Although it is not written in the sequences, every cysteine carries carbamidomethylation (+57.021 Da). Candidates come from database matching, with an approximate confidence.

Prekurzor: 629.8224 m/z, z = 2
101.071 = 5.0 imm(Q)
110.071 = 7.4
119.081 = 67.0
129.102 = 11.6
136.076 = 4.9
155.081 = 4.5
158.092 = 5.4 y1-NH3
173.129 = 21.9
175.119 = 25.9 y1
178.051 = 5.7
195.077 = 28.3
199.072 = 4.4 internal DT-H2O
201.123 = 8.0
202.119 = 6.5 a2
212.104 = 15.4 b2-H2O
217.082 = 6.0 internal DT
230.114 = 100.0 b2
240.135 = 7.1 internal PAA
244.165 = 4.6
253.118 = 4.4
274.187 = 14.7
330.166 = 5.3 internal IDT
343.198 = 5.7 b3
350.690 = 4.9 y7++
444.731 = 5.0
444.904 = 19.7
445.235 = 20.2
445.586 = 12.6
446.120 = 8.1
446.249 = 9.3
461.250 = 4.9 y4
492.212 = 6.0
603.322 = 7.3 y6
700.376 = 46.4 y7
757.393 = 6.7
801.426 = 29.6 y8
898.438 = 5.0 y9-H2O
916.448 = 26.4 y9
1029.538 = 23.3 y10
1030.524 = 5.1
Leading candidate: TQIDTPAATANR
Certainty: 99%
Alternative assignments: none
Monoisotopic mass: 1257.6313 Da | Precursor error: -0.9 ppm | Backbone bonds with an ion: 7 of 11 | Precursor neutral mass: 1257.630 Da | Order not shown by the fragments: T1-Q2, T9-N11

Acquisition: Digestion: trypsin. Precursors were fragmented using HCD; instrument: Q Exactive.